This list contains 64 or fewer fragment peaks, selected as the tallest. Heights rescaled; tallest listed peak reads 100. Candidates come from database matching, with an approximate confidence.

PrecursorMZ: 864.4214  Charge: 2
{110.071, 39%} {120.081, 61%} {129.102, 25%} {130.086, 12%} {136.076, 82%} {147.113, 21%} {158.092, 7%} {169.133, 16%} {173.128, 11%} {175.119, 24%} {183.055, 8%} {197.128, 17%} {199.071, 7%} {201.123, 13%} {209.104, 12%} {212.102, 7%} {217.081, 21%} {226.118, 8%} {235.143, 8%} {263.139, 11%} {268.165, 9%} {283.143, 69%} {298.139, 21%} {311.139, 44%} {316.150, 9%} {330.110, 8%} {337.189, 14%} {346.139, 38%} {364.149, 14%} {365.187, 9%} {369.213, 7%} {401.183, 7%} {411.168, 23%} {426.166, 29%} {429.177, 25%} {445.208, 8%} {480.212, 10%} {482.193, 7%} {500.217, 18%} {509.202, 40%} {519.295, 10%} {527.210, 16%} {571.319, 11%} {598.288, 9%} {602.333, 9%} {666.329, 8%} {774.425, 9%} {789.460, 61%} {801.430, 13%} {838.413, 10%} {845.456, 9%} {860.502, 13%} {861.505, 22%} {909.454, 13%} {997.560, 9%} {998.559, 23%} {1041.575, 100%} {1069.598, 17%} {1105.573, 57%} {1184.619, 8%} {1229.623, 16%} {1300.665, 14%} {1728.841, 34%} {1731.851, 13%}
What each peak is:
H immonium	110.071
Y immonium	136.076
y1-NH3	158.092
y1	175.119
b3	330.110
a4	401.183
b4-H2O	411.168
b4	429.177
b5	500.217
y7	789.460
y8	860.502
y9	997.560
Candidates, best first:
1. C[Pyro-carbamidomethyl]VSVAC[Carbamidomethyl]AHAPLYLAGR, weak, 40%

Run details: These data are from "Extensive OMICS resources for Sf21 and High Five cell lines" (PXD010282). Species listed for the study: Spodoptera frugiperda and Trichoplusia ni. Recorded for this sample: strain: Sf21; material: cells; extract: tryptic peptides, high pH reversed-phase prefractionated; method: MaxQuant Andromeda peak list, HCD FTMS. Peptides were generated by digestion with trypsin. Multiply charged fragments may be listed at their singly charged m/z, since the data were charge-deconvoluted.